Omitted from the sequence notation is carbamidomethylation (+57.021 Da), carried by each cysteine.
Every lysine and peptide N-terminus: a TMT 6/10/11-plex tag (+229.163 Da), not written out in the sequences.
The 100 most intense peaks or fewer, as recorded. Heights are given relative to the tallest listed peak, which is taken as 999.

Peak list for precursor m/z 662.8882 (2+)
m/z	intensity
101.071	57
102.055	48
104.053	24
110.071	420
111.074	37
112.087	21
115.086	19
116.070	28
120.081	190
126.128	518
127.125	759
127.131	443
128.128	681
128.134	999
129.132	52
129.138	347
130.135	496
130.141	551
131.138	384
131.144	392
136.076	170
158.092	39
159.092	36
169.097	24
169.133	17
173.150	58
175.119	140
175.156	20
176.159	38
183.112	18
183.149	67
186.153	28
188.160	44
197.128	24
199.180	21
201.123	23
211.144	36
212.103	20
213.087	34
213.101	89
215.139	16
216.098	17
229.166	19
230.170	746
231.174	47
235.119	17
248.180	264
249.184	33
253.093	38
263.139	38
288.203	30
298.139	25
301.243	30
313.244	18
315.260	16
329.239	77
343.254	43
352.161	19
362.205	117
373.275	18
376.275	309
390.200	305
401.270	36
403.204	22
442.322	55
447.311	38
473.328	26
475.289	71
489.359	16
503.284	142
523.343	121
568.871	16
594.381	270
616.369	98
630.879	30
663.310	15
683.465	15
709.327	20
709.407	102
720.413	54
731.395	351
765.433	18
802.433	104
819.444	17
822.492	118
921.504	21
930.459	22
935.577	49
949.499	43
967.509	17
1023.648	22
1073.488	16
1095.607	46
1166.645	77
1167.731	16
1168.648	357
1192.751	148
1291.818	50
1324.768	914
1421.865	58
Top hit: CILDAFK
Est. probability: 99%
Mods: only the fixed ones; Formula: C55[13C]8H103N11[15N]2O15S; Calculated mass: 1323.7626 Da; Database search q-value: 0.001; Measured neutral mass: 1323.762 Da
Peaks accounted for: y1+ +K (376.275) | y2+ +F (523.343) | y3+ +A (594.381) | y4+ +D (709.407) | y5+ +L (822.492) | y6+ +I (935.577) | b1+ +C (390.200) | b2+ +I (503.284) | b3+ +L (616.369) | b4+ +D (731.395) | b5+ +A (802.433) | b6+ +F (949.499) | a1+ (362.205) | a2+ (475.289) | a6+ (921.504) | precursor+ (1324.768) | imm F (120.081) | tag ion (230.170) | reporter (126.128) | reporter (127.125) | reporter (127.131) | reporter (128.128) | reporter (128.134) | reporter (129.132) | reporter (129.138) | reporter (130.135) | reporter (130.141) | reporter (131.138) | reporter (131.144) | tag ion isotope (231.174)

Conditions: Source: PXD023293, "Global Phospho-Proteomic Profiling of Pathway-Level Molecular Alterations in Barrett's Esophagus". Organism: Homo sapiens. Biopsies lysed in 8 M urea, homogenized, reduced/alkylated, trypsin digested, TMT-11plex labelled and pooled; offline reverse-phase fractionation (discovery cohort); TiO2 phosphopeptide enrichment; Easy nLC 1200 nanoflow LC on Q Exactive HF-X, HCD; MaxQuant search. The sample: material: esophageal biopsy; multiplexed: Barrett's esophagus, paired adjacent normal and non-Barrett's control biopsies. Proteins were cut into peptides with trypsin. Measured on Q Exactive HF-X. Fragment m/z values are singly charged equivalents where a charge could be assigned, and as recorded otherwise.